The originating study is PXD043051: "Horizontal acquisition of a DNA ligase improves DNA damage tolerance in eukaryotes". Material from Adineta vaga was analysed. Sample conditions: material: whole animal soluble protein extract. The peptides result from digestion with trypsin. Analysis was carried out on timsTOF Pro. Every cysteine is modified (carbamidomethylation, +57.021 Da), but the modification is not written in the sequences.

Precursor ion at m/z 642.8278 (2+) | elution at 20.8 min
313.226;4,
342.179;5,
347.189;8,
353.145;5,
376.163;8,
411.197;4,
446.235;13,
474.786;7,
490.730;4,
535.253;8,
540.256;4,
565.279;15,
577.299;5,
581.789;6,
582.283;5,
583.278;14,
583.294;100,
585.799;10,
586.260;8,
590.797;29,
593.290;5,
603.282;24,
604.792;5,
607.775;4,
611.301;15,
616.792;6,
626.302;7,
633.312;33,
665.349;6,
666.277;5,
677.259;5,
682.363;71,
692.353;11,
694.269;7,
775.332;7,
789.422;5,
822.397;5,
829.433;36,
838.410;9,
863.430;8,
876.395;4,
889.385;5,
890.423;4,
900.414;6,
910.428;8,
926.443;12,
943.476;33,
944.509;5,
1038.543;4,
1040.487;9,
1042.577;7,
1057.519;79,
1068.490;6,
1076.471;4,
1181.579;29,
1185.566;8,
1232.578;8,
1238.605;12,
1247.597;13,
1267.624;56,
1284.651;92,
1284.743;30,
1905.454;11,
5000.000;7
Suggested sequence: NLNNFVHSSPR
Est. probability: 99%
Not ruled out: -
Precursor mass error: +3.1 ppm | Share of listed intensity explained: 53% | Bond coverage: 8 of 10 | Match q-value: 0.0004 | Measured neutral mass: 1283.641 Da | Stretches of unproven order: S9-R11
Matched peaks:
313.226;4 [unassigned],
342.179;5 [b3],
347.189;8 [unassigned],
353.145;5 [unassigned],
376.163;8 [int. NNF],
411.197;4 [int. VHSS],
446.235;13 [y4],
474.786;7 [unassigned],
490.730;4 [unassigned],
535.253;8 [unassigned],
540.256;4 [unassigned],
565.279;15 [y5-H2O],
577.299;5 [y10-NH3 2+],
581.789;6 [unassigned],
582.283;5 [unassigned],
583.278;14 [unassigned],
583.294;100 [y5],
585.799;10 [y10 2+],
586.260;8 [b5-NH3],
590.797;29 [unassigned],
593.290;5 [unassigned],
603.282;24 [b5],
604.792;5 [unassigned],
607.775;4 [unassigned],
611.301;15 [unassigned],
616.792;6 [unassigned],
626.302;7 [unassigned],
633.312;33 [unassigned],
665.349;6 [unassigned],
666.277;5 [unassigned],
677.259;5 [unassigned],
682.363;71 [y6],
692.353;11 [unassigned],
694.269;7 [unassigned],
775.332;7 [unassigned],
789.422;5 [unassigned],
822.397;5 [b7-NH3],
829.433;36 [y7],
838.410;9 [unassigned],
863.430;8 [unassigned],
876.395;4 [unassigned],
889.385;5 [unassigned],
890.423;4 [unassigned],
900.414;6 [unassigned],
910.428;8 [unassigned],
926.443;12 [b8],
943.476;33 [y8],
944.509;5 [unassigned],
1038.543;4 [unassigned],
1040.487;9 [y9-NH3],
1042.577;7 [unassigned],
1057.519;79 [y9],
1068.490;6 [unassigned],
1076.471;4 [unassigned],
1181.579;29 [unassigned],
1185.566;8 [unassigned],
1232.578;8 [unassigned],
1238.605;12 [unassigned],
1247.597;13 [unassigned],
1267.624;56 [unassigned],
1284.651;92 [prec],
1284.743;30 [unassigned],
1905.454;11 [unassigned],
5000.000;7 [unassigned]